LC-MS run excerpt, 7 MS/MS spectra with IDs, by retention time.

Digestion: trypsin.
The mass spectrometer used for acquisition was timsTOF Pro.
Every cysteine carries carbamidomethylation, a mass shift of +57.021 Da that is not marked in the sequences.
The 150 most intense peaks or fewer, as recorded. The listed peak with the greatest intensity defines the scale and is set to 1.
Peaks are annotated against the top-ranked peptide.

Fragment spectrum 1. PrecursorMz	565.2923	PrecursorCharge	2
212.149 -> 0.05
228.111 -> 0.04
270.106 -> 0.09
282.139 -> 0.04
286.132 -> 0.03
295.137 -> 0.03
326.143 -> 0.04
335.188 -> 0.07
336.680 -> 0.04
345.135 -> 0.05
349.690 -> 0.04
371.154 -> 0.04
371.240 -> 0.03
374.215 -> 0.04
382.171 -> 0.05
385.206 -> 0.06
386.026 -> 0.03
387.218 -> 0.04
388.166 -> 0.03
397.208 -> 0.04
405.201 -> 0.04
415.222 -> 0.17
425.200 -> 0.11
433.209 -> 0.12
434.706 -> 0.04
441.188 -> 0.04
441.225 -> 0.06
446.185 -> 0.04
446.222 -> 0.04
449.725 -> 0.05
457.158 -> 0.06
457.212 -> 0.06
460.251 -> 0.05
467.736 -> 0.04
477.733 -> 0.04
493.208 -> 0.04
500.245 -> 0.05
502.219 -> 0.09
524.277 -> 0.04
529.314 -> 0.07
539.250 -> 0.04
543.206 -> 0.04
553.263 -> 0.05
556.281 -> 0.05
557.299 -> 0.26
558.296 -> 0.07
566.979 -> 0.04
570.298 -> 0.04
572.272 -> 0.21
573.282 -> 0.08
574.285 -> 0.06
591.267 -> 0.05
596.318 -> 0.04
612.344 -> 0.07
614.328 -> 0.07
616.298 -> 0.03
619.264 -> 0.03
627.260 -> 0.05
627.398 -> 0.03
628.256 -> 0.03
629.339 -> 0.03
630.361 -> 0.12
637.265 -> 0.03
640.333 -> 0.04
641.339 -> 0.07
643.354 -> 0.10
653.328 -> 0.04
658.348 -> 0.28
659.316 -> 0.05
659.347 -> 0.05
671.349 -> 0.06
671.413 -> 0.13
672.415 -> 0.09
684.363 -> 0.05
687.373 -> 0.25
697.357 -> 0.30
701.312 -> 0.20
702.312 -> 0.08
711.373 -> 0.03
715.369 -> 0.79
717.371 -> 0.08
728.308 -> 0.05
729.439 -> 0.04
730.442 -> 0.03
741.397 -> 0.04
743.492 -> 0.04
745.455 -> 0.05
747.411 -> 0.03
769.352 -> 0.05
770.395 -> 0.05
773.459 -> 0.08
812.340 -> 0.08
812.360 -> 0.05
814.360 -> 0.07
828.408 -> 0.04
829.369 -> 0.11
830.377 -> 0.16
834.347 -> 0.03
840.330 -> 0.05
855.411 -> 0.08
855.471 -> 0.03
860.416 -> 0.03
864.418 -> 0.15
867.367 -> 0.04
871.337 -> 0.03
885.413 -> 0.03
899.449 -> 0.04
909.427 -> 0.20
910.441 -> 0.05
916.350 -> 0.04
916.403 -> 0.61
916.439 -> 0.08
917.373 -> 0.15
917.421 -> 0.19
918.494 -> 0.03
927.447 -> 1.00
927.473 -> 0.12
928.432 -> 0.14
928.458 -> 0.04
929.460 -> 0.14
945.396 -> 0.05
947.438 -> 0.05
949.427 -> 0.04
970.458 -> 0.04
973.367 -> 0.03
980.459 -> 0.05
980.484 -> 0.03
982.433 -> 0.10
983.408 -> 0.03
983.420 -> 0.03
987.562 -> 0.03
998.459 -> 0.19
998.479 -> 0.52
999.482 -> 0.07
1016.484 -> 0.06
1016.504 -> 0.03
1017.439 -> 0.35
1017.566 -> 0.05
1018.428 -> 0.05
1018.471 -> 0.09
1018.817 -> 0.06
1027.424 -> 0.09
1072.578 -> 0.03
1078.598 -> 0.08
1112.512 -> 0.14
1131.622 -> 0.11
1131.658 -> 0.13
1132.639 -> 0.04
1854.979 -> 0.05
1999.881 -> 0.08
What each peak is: [(415.222, "y4"), (1016.484, "y10"), (371.240, "b3"), (557.299, "b5"), (658.348, "b6"), (715.369, "b7"), (927.447, "b9"), (998.479, "b10"), (397.208, "y4-H2O"), (500.245, "y10-NH3(2+)"), (640.333, "b6-H2O"), (697.357, "b7-H2O"), (909.427, "b9-H2O"), (980.484, "b10-H2O"), (687.373, "a7"), (899.449, "a9"), (556.281, "precursor-H2O(2+)"), (270.106, "internal GPD"), (371.154, "internal TGPD"), (659.347, "b6+i"), (928.458, "b9+i"), (999.482, "b10+i")]
Best match: IRTGETGPDAL - very strong
Elemental formula: C47H80N14O18
Calculated mass: 1128.5775 Da
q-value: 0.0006
Order taken from the database: R2-T3, G4-E5, P8-D9

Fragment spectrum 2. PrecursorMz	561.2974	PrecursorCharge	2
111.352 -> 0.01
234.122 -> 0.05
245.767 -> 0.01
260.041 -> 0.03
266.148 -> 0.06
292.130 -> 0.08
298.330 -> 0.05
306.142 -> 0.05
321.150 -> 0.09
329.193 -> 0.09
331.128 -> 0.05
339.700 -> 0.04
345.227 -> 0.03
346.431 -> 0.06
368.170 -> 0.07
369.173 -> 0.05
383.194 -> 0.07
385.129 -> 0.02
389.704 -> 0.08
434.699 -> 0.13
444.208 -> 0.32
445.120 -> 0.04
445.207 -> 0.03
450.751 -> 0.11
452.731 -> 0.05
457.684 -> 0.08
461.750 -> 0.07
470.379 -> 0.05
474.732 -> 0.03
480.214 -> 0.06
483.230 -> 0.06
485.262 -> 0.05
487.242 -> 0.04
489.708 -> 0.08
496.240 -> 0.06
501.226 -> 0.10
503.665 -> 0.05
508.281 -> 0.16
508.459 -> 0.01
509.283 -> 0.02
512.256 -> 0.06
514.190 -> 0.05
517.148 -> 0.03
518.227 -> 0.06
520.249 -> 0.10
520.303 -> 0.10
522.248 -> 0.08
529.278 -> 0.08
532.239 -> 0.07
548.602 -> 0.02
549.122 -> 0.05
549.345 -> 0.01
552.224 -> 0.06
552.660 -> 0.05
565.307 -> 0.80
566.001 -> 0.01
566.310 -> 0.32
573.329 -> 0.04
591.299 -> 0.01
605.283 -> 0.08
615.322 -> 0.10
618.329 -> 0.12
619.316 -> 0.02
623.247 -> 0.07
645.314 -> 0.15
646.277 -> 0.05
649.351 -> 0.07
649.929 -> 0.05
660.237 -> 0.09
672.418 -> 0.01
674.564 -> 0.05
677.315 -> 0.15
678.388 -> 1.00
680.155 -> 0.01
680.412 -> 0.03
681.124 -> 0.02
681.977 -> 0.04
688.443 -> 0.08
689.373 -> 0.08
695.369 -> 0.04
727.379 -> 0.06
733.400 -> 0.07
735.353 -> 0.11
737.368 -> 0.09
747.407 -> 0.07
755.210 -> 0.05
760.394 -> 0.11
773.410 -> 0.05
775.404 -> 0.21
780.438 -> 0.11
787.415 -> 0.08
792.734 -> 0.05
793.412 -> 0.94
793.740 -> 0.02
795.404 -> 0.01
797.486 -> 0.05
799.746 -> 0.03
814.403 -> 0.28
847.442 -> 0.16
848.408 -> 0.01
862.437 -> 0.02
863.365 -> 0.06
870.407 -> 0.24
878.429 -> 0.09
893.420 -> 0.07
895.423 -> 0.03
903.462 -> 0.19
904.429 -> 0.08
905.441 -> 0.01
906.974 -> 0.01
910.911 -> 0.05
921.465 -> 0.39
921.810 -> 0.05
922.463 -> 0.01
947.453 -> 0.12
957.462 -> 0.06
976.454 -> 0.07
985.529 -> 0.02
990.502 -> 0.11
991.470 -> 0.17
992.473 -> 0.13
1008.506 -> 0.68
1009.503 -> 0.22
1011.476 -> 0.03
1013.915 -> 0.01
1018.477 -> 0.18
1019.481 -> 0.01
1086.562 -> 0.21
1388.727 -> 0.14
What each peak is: [(345.227, "y3"), (508.281, "y4"), (565.307, "y5"), (678.388, "y6"), (339.700, "y6(2+)"), (793.412, "y7"), (921.465, "y8"), (1008.506, "y9"), (444.208, "b4"), (775.404, "y7-H2O"), (903.462, "y8-H2O"), (452.731, "y8-NH3(2+)"), (990.502, "y9-H2O"), (991.470, "y9-NH3"), (496.240, "y9-NH3(2+)"), (445.207, "b4+i"), (509.283, "y4+i"), (566.310, "y5+i"), (922.463, "y8+i"), (992.473, "y9-NH3+i"), (1009.503, "y9+i")]
Best match: LSQDIGYGIR - very strong
Elemental formula: C49H80N14O16
Calculated mass: 1120.5877 Da
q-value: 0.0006
Order taken from the database: G8-R10

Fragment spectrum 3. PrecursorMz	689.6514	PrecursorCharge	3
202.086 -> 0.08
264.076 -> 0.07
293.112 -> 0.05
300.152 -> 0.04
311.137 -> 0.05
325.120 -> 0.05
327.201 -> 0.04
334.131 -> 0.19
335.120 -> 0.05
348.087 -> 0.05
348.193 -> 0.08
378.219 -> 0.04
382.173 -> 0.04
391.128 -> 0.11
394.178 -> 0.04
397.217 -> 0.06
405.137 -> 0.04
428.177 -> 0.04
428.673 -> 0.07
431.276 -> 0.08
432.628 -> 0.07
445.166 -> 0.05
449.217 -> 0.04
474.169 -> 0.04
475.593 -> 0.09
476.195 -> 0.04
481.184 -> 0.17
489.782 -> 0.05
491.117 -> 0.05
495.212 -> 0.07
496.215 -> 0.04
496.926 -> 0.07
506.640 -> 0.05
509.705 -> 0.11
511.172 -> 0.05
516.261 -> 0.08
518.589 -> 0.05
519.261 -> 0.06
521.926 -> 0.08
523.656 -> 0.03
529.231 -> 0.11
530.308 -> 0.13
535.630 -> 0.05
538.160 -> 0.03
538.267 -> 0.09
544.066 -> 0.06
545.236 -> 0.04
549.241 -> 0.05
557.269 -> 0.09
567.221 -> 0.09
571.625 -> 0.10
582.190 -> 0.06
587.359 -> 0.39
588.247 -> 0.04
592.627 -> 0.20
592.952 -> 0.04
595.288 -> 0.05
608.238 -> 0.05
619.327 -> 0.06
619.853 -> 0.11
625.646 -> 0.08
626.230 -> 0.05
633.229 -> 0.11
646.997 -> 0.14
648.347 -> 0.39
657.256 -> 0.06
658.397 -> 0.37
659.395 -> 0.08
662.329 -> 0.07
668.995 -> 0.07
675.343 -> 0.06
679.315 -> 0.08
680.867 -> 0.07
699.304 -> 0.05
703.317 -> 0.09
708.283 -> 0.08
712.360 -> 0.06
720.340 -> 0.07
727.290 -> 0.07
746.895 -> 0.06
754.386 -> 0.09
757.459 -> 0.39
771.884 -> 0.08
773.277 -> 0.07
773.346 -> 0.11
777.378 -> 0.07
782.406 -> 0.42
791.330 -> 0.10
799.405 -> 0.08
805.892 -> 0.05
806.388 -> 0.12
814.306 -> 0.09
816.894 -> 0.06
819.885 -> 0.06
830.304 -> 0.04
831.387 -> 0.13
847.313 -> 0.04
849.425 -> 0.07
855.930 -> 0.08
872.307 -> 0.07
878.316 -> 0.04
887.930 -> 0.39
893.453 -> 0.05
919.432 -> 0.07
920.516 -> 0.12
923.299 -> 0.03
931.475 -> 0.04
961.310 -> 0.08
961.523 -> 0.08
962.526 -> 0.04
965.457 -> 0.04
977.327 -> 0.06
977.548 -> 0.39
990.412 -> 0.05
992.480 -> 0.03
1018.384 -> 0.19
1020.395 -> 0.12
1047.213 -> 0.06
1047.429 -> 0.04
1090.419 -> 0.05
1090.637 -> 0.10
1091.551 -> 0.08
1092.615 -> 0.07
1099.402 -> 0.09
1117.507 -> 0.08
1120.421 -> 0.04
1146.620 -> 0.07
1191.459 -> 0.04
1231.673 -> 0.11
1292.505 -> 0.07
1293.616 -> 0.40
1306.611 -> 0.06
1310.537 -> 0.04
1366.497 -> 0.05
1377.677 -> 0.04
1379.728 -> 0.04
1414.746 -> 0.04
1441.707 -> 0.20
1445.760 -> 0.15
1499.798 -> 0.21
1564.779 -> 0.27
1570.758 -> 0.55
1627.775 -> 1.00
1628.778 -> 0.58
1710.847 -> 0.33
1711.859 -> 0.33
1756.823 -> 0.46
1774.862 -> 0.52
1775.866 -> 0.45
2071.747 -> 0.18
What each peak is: [(431.276, "y3"), (587.359, "y5"), (658.397, "y6"), (757.459, "y7"), (920.516, "y8"), (977.548, "y9"), (1090.637, "y10"), (619.327, "y11(2+)"), (1441.707, "y13"), (1570.758, "y14"), (1627.775, "y15"), (1774.862, "y16"), (887.930, "y16(2+)"), (293.112, "b2"), (626.230, "b5"), (773.277, "b6"), (830.304, "b7"), (977.327, "b8"), (1090.419, "b9"), (777.378, "y14-NH3(2+)"), (805.892, "y15-NH3(2+)"), (1710.847, "y16-CH4SO"), (1756.823, "y16-H2O"), (855.930, "y16-CH4SO(2+)"), (608.238, "b5-H2O"), (1292.505, "b11-H2O"), (327.201, "internal VAGV"), (391.128, "internal GEM(ox)G"), (659.395, "y6+i"), (1628.778, "y15+i"), (1711.859, "y16-CH4SO+i"), (1775.866, "y16+i")]
Best match: EYFGEM(ox)GM(ox)LGYVAGVQRK - very strong
Elemental formula: C91H139N23O28S2
Calculated mass: 2065.9601 Da
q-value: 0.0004
Order taken from the database: E1-Y2, G14-V15, Q16-K18

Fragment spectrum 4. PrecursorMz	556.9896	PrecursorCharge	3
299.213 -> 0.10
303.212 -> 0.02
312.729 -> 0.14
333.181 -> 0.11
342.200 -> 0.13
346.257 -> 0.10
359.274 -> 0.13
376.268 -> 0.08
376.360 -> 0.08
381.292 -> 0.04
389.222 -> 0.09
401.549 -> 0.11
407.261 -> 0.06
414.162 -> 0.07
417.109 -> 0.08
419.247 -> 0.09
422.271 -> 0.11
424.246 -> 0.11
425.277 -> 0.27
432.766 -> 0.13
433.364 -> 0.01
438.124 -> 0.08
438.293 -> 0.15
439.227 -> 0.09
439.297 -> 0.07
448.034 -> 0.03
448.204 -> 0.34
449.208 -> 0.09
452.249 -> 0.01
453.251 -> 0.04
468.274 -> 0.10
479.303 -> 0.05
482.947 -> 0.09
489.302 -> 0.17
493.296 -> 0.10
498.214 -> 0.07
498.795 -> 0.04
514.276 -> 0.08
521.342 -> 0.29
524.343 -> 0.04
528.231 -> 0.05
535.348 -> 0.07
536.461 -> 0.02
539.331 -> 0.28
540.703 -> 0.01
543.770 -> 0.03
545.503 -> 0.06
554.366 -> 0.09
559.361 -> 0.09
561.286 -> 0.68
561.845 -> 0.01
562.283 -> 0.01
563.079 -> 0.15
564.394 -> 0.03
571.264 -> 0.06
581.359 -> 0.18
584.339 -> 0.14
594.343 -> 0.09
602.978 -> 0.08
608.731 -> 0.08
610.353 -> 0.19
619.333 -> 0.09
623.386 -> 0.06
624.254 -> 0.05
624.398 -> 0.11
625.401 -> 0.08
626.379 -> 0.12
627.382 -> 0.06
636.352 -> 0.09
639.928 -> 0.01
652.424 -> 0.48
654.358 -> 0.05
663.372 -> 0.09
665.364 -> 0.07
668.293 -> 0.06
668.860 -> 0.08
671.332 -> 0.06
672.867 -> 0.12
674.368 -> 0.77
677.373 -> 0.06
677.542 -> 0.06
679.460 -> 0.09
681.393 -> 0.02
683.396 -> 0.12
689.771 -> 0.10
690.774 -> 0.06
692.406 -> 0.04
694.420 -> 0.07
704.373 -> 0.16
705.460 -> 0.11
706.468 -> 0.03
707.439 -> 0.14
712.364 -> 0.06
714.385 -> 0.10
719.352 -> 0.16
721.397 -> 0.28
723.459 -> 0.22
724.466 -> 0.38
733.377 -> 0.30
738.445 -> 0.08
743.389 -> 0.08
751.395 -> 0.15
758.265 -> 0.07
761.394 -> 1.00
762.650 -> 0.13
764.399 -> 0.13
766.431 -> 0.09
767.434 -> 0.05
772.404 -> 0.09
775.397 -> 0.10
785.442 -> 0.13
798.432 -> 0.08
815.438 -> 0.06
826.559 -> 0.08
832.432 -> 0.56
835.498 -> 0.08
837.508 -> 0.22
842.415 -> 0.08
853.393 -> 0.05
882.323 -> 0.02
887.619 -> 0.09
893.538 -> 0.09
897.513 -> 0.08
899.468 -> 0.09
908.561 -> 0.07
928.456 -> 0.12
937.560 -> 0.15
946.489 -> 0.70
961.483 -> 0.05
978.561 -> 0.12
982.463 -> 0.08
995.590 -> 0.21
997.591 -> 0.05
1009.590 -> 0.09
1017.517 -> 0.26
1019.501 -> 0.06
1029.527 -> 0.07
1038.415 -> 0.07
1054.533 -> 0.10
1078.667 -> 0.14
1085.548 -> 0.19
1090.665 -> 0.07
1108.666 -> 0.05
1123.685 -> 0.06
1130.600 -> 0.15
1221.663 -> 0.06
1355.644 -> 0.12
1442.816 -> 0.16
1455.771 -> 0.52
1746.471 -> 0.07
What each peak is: [(333.181, "y3"), (448.204, "y4"), (561.286, "y5"), (674.368, "y6"), (761.394, "y7"), (832.432, "y8"), (946.489, "y9"), (1017.517, "y10"), (1130.600, "y11"), (672.867, "y13(2+)"), (721.397, "y14(2+)"), (785.442, "y15(2+)"), (652.424, "b6"), (723.459, "b7"), (837.508, "b8"), (908.561, "b9"), (995.590, "b10"), (1108.666, "b11"), (743.389, "y7-H2O"), (928.456, "y9-H2O"), (521.342, "b5-H2O"), (705.460, "b7-H2O"), (978.561, "b10-NH3"), (489.302, "b10-H2O(2+)"), (1090.665, "b11-H2O"), (342.200, "internal LID"), (425.277, "internal PLTL"), (610.353, "internal PLTLAN"), (449.208, "y4+i"), (706.468, "b7-H2O+i")]
Best match: VKPLTLANASLIDEGK - very strong
Elemental formula: C74H129N19O24
Calculated mass: 1667.9458 Da
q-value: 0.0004
Order taken from the database: L4-T5, E14-K16

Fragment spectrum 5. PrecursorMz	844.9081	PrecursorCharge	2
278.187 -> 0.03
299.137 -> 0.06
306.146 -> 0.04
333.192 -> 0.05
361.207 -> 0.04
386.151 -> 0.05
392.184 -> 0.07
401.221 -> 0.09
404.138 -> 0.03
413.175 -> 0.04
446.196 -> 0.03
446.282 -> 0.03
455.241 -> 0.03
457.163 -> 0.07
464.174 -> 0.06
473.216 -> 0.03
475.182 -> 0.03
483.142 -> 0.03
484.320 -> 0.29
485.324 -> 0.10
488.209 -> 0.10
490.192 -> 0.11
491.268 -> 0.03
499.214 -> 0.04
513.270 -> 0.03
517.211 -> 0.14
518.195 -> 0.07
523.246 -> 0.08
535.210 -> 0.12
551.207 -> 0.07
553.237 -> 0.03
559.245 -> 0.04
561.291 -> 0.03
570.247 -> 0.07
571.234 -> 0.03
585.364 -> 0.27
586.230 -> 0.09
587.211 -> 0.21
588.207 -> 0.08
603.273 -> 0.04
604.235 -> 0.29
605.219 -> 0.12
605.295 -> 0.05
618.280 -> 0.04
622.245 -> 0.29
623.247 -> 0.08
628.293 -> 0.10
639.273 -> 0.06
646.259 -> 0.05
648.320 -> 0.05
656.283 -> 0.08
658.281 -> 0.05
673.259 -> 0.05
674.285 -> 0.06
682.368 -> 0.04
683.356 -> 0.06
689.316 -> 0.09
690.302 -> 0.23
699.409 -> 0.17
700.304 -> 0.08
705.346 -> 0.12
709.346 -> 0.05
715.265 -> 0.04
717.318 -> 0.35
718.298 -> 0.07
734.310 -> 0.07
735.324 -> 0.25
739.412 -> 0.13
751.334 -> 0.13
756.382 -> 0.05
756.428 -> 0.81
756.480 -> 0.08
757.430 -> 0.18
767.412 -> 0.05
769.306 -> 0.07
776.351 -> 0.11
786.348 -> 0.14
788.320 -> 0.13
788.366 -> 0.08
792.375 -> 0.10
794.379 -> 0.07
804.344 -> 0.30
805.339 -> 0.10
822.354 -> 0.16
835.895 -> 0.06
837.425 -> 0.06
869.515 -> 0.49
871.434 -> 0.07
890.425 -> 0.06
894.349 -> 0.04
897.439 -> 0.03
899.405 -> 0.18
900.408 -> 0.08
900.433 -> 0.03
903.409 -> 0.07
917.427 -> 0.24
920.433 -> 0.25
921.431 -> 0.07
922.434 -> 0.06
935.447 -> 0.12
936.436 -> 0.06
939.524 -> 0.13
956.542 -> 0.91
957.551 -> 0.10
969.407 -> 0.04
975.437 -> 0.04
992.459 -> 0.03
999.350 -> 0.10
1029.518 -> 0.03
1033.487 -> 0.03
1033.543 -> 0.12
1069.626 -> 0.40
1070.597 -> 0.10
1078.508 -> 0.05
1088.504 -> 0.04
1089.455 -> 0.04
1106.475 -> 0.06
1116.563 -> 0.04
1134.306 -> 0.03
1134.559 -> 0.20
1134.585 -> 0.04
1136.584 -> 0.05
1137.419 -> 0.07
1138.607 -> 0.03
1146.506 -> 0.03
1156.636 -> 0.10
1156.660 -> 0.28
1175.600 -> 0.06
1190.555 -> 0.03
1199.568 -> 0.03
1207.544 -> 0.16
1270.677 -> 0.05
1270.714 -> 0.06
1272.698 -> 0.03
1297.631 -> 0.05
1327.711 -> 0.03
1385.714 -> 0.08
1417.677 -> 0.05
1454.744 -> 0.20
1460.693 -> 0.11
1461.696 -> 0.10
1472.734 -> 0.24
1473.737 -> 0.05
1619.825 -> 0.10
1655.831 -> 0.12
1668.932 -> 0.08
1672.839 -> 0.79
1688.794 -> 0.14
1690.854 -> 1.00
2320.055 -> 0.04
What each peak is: [(333.192, "y2"), (648.320, "y5"), (705.346, "y6"), (792.375, "y7"), (920.433, "y8"), (1033.543, "y9"), (1134.559, "y10"), (1297.631, "y11"), (1460.693, "y12"), (392.184, "b3"), (656.283, "b5"), (897.439, "b7"), (903.409, "y8-NH3"), (1116.563, "y10-H2O"), (786.348, "y13-H2O(2+)"), (628.293, "a5"), (835.895, "precursor-H2O(2+)"), (1688.794, "precursor"), (921.431, "y8+i"), (922.434, "y8+2i"), (1461.696, "y12+i")]
Best match: VEYYTIQSGDSLWK - strong
Elemental formula: C78H113N17O25
Calculated mass: 1687.8094 Da
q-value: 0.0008
Order taken from the database: V1-E2, D10-L12, W13-K14

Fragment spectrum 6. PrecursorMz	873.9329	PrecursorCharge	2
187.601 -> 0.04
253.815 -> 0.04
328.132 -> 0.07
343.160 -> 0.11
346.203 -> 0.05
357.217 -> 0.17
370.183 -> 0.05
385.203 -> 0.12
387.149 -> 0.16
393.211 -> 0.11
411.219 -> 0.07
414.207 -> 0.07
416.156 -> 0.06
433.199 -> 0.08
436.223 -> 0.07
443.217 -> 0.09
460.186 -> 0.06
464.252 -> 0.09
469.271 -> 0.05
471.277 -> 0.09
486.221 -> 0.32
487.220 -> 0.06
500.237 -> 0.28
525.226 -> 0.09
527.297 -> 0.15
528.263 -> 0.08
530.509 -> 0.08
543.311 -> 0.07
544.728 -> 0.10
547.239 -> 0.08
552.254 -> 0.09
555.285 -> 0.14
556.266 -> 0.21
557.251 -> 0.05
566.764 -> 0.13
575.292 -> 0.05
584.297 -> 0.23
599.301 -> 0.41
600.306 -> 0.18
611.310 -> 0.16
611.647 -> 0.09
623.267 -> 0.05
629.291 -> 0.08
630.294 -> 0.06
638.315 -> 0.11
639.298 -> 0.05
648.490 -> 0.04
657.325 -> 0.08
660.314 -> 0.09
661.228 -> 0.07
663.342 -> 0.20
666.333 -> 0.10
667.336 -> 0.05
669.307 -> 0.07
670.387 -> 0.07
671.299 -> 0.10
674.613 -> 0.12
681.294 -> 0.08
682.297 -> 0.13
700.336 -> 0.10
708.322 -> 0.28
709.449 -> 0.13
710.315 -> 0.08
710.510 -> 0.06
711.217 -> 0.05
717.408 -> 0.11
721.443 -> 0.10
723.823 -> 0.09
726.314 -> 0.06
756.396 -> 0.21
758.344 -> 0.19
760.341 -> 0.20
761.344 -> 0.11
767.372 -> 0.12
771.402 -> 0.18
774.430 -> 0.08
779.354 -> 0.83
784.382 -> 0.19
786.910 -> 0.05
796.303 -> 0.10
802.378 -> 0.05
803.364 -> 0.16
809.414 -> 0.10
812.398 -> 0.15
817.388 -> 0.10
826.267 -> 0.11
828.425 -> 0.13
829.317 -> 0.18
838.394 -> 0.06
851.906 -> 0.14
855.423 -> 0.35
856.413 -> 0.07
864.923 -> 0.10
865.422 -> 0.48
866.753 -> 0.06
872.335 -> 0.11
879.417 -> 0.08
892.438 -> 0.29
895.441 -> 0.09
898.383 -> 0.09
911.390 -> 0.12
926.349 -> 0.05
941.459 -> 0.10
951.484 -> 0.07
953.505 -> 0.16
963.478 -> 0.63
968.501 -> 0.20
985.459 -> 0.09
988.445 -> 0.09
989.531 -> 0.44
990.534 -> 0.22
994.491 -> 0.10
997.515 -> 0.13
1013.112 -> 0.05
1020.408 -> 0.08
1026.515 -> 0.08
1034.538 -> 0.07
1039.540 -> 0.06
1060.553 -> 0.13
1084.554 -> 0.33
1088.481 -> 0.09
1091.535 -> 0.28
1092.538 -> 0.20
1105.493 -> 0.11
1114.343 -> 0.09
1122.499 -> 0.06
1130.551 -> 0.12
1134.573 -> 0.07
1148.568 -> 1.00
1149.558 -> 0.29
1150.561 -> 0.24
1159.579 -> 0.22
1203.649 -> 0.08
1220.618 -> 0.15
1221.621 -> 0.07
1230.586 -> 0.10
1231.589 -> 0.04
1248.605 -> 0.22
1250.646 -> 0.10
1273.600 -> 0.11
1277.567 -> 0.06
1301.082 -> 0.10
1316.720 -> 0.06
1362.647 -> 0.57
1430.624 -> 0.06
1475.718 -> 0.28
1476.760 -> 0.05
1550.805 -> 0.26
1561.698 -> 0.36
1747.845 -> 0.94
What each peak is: [(464.252, "y4"), (708.322, "y6"), (779.354, "y7"), (892.438, "y8"), (963.478, "y9"), (1091.535, "y10"), (1148.568, "y11"), (1362.647, "y13"), (1475.718, "y14"), (385.203, "b4"), (500.237, "b5"), (599.301, "b6"), (784.382, "b8"), (855.423, "b9"), (968.501, "b10"), (1039.540, "b11"), (1430.624, "b14"), (575.292, "y5-H2O"), (1084.554, "y11-CH4SO"), (1130.551, "y11-H2O"), (1230.586, "y12-NH3"), (638.315, "b7-H2O"), (838.394, "b9-NH3"), (951.484, "b10-NH3"), (864.923, "precursor-H2O(2+)"), (865.422, "precursor-NH3(2+)"), (600.306, "b6+i"), (1092.538, "y10+i"), (1231.589, "y12-NH3+i")]
Best match: GVDIDVGQAIADEM(ox)GLK - very strong
Elemental formula: C73H123N19O28S
Calculated mass: 1745.8506 Da
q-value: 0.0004
Order taken from the database: G1-D3, D12-E13, G15-K17

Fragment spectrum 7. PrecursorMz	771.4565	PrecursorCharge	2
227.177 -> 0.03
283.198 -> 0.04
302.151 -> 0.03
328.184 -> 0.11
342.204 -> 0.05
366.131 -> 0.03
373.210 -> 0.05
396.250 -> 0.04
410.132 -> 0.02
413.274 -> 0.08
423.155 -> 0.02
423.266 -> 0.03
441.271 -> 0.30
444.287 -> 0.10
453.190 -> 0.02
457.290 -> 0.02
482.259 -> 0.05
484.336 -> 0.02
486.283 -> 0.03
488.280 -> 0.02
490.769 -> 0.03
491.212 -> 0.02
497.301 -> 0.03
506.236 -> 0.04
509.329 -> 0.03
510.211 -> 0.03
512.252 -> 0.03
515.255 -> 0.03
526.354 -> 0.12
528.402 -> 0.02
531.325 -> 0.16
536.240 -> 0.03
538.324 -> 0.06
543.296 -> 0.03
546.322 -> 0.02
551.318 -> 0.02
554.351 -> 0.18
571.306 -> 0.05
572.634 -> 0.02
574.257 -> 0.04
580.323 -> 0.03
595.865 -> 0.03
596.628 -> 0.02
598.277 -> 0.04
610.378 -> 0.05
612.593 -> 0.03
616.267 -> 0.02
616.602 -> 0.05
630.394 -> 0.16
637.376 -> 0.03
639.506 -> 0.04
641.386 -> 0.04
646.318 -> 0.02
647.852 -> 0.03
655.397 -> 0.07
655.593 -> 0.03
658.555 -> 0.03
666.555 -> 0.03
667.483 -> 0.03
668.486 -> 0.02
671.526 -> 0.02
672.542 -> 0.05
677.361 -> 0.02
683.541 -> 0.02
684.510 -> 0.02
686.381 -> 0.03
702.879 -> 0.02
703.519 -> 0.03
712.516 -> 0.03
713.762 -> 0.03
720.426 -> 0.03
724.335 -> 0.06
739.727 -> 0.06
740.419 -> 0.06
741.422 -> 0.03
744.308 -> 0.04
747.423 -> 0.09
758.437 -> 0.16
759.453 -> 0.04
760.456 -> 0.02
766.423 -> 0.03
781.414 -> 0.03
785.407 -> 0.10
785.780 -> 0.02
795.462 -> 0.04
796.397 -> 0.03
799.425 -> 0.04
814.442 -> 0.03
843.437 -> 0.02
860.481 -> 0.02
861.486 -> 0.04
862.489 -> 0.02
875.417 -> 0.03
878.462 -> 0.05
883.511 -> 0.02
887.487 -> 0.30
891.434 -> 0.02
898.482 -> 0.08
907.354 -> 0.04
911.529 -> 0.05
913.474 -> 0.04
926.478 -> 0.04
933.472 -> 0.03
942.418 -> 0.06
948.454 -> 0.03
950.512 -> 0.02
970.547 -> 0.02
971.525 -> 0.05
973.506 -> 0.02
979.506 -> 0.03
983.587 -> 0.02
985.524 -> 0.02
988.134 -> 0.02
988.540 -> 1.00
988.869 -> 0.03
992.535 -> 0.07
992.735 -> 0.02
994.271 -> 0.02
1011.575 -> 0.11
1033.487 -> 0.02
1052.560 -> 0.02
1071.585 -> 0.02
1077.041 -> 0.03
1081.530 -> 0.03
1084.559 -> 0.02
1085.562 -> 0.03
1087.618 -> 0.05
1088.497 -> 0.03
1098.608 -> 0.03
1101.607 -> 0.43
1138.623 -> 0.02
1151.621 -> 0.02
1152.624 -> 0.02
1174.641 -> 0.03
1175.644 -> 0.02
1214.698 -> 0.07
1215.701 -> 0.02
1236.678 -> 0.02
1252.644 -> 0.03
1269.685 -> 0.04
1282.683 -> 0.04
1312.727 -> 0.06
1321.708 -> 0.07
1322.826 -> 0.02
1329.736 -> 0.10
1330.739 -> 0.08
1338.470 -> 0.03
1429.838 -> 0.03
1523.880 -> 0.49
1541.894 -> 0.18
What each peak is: [(444.287, "y4"), (531.325, "y5"), (630.394, "y6"), (758.437, "y7"), (887.487, "y8"), (988.540, "y9"), (1101.607, "y10"), (551.318, "y10(2+)"), (1214.698, "y11"), (1329.736, "y12"), (328.184, "b3"), (441.271, "b4"), (554.351, "b5"), (655.397, "b6"), (1011.575, "b9"), (1098.608, "b10"), (971.525, "y9-NH3"), (1312.727, "y12-NH3"), (423.266, "b4-H2O"), (637.376, "b6-H2O"), (766.423, "b7-H2O"), (1151.621, "b11-H2O"), (413.274, "a4"), (526.354, "a5"), (1152.624, "b11-H2O+i"), (1215.701, "y11+i"), (1330.739, "y12+i")]
Best match: IVDLLTEQVSAVVR - strong
Elemental formula: C68H120N18O22
Calculated mass: 1540.8825 Da
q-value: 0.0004
Order taken from the database: I1-V2, A11-R14